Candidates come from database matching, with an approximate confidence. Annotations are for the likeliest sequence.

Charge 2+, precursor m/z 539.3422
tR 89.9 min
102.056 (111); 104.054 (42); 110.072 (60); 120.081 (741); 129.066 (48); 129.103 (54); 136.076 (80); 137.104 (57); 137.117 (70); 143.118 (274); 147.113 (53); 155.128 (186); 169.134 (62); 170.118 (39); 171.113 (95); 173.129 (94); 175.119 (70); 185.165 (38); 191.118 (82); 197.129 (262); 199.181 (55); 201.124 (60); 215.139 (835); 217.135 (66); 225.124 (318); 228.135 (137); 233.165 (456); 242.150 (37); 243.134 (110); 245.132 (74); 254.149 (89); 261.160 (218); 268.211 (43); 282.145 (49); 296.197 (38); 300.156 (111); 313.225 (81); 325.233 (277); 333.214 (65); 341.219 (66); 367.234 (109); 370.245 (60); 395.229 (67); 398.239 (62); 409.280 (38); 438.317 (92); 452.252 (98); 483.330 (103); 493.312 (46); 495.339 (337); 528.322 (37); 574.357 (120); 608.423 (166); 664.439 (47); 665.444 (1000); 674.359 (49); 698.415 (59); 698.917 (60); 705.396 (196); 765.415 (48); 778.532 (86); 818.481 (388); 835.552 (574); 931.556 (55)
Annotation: 102.06 a1; 137.12 y1-H2O; 143.12 LG-CO internal; 155.13 y1; 171.11 LG internal; 215.14 a2; 225.12 b2-H2O; 228.14 GLG internal; 243.13 b2; 268.21 y2; 282.15 b3-H2O; 300.16 b3; 325.23 y3; 341.22 LGLG internal; 395.23 b4-H2O; 438.32 y4; 452.25 b5-H2O; 495.34 y5; 608.42 y6; 665.44 y7; 778.53 y8; 835.55 y9
Candidates, best first:
* ELGLGLGLGLK[Label:13C(6)15N(2)], 0.99
PTMs: a heavy SILAC label on K11 | Formula: C43[13C]6H88N10[15N]2O14 | Monoisotopic mass: 1076.6685 Da | Intensity explained: 53% | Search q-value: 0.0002 | From protein: RNA-binding protein 42 (RBM42, Q9BTD8) | Taxon: Homo sapiens | Measured neutral mass: 1076.670 Da

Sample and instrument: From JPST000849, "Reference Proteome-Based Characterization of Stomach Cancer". The origin of the sample is Homo sapiens. Digestion protease: trypsin. Fragment spectra were generated by HCD and measured on Q Exactive.